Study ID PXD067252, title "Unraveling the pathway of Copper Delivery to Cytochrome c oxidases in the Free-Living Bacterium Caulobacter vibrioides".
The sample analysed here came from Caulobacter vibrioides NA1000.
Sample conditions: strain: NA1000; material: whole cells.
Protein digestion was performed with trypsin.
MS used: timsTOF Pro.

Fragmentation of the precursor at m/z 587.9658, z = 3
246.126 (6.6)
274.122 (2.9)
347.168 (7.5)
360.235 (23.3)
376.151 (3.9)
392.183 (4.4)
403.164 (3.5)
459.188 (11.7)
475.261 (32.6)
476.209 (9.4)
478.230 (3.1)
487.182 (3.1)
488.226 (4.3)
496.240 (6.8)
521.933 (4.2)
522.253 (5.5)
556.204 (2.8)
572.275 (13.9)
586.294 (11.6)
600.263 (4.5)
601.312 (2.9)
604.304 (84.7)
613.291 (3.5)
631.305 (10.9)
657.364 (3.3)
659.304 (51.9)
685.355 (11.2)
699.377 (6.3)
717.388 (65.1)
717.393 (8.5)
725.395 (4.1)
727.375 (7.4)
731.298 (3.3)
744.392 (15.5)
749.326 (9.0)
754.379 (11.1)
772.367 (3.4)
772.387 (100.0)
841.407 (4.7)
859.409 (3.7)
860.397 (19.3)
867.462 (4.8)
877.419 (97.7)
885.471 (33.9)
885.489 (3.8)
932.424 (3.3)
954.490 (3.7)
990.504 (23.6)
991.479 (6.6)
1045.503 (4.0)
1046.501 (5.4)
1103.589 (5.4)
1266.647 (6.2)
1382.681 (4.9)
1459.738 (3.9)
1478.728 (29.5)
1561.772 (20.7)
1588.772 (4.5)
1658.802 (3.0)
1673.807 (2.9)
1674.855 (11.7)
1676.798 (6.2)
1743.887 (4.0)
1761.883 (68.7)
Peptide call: SIT[Dehydrated]PDYLIC[Carbamidomethyl]LEDGRK (60%); or S[Dehydrated]ITPDYLIC[Carbamidomethyl]LEDGRK (25%)
From protein: ROS/MUCR transcriptional regulator MucR2 (mucR2, A0A0H3C684)
Protein positions: 64-78
Organism: Caulobacter vibrioides
Ions assigned (best match): internal IC[Carbamidomethyl]-CO 246.126, internal IC[Carbamidomethyl] 274.122, y_3+ 360.235, internal PDY 376.151, internal DYL 392.183, internal C[Carbamidomethyl]LE 403.164, internal T[Dehydrated]PDY 459.188, y_4+ 475.261, b_5-H2O+ 478.230, b_5+ 496.240, y_5-H2O+ 586.294, y_5+ 604.304, a_6+ 631.305, b_6+ 659.304, y_6-H2O+ 699.377, y_6+ 717.388, a_7+ 744.392, b_7-H2O+ 754.379, b_7+ 772.387, y_7-H2O+ 859.409, y_7-NH3+ 860.397, b_8-H2O+ 867.462, y_7+ 877.419, b_8+ 885.471, y_8+ 990.504, b_9+ 1045.503, y_9+ 1103.589, y_10+ 1266.647, y_12+ 1478.728, y_13+ 1561.772, y_14+ 1674.855, precursor+ 1761.883